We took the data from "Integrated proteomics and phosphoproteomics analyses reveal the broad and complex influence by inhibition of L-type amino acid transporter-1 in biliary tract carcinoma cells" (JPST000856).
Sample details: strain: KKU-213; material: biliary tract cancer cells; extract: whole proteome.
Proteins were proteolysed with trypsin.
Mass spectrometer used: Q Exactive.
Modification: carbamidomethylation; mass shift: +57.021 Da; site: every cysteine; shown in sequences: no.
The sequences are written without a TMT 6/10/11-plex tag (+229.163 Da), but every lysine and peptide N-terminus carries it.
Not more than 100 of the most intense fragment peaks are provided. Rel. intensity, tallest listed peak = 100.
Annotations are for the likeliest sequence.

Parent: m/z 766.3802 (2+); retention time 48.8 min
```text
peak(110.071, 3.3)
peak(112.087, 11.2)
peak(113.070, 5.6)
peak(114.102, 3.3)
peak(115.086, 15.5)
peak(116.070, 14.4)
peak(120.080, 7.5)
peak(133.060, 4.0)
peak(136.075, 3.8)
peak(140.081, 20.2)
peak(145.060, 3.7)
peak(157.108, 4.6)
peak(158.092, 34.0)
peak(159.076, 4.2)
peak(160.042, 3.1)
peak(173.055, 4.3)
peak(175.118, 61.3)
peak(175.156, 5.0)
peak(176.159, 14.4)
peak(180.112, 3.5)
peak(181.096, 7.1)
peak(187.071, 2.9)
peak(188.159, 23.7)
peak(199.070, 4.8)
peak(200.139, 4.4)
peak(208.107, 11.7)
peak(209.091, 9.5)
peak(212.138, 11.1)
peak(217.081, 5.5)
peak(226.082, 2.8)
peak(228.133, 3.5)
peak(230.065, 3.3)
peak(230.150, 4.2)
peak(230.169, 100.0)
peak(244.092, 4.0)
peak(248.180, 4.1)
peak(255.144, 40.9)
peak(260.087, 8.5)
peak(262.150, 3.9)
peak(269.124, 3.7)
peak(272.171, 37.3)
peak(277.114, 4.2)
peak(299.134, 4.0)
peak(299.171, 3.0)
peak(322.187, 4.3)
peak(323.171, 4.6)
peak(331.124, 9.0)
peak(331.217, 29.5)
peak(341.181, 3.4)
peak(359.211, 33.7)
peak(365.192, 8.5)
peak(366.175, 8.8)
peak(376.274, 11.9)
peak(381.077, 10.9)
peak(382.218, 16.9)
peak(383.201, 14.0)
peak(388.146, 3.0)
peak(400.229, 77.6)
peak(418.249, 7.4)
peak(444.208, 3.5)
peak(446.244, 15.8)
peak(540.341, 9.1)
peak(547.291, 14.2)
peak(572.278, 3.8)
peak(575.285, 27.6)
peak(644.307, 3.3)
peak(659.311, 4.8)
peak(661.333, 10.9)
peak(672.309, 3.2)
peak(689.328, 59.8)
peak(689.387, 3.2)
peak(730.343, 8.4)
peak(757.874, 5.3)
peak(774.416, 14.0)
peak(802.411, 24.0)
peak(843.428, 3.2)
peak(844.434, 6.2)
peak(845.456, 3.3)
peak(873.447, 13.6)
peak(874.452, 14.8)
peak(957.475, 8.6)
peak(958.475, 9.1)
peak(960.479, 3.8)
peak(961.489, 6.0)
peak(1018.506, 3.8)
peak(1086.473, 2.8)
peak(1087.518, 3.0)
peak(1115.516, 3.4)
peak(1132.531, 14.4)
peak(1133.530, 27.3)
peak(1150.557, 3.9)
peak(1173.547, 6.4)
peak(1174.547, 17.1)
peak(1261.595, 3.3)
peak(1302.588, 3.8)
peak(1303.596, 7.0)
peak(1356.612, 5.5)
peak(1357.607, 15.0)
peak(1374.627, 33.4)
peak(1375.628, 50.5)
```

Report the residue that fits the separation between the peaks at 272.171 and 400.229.
The residue matching the gap of 128.058 is glutamine (Q), residue mass 128.059.

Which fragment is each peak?
imm R-NH3 at 112.087 | internal SG at 145.060 | y1-H2O at 157.108 | y1-NH3 at 158.092 | internal AS at 159.076 | internal GD at 173.055 | y1 at 175.118 | internal SE-H2O at 199.070 | internal NL-CO at 200.139 | internal SE at 217.081 | internal EN-H2O at 226.082 | internal NL at 228.133 | intact tag at 230.169 | internal EN at 244.092 | y2-NH3 at 255.144 | internal SGD at 260.087 | y2 at 272.171 | internal NLA at 299.171 | internal SEN at 331.124 | a1 at 331.217 | b1 at 359.211 | y3-H2O at 382.218 | y3-NH3 at 383.201 | internal SGDQ at 388.146 | y3 at 400.229 | a2 at 418.249 | internal SENL at 444.208 | b2 at 446.244 | a3 at 547.291 | y5 at 572.278 | b3 at 575.285 | y6 at 659.311 | a4 at 661.333 | b4 at 689.328 | y7 at 730.343 | a5 at 774.416 | b5 at 802.411 | y8 at 843.428 | a6 at 845.456 | b6 at 873.447 | b6 iso1 at 874.452 | y9 at 957.475 | y9 iso1 at 958.475 | b7 at 960.479 | b9 at 1132.531 | y11 at 1173.547

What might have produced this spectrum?
ESENLASGDQPR (0.99)

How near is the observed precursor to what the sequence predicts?
The deviation from the calculated m/z of 766.3811 is -1.2 ppm.

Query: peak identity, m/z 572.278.
What appears at m/z 572.278 is y5, namely the last 5 residues (GDQPR), charge 1+.

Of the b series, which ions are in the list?
b1, b2, b3, b4, b5, b6, b7 and b9.

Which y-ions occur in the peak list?
y1, y2, y3, y5, y6, y7, y8, y9 and y11.